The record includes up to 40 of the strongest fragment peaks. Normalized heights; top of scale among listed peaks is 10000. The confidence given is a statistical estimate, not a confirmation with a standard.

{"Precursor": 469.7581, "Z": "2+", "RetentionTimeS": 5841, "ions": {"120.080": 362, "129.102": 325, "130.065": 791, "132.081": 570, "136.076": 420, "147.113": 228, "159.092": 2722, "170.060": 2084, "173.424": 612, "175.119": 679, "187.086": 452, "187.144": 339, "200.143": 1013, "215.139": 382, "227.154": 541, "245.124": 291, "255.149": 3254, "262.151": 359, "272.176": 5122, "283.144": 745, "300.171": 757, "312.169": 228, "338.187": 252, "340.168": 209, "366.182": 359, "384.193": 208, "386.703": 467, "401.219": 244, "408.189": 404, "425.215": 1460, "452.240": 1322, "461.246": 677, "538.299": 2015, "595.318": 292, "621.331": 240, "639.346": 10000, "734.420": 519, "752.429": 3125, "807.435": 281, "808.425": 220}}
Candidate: WITLYSR
P(correct): 0.50
Other contenders: WLTLYSR - 0.50
I/L variants: identical fragment masses.
Observed mass: 937.502 Da
Peak identities for the leading candidate:
175.119 y1+
262.151 y2+
425.215 y3+
538.299 y4+
639.346 y5+
752.429 y6+
300.171 b2+
401.219 b3+
245.124 y2-NH3+
408.189 y3-NH3+
621.331 y5-H2O+
734.420 y6-H2O+
272.176 a2+
461.246 precursor-NH3++
187.144 IT-CO internal
215.139 IT internal
136.076 Imm-Y
159.092 Imm-W

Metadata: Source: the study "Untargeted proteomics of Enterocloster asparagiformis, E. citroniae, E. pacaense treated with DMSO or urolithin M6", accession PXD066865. Recorded for this sample: material: cell lysate; treatment: vehicle (DMSO); time: 4 h. The peptides result from digestion with trypsin. Mass spectrometer: Orbitrap Fusion.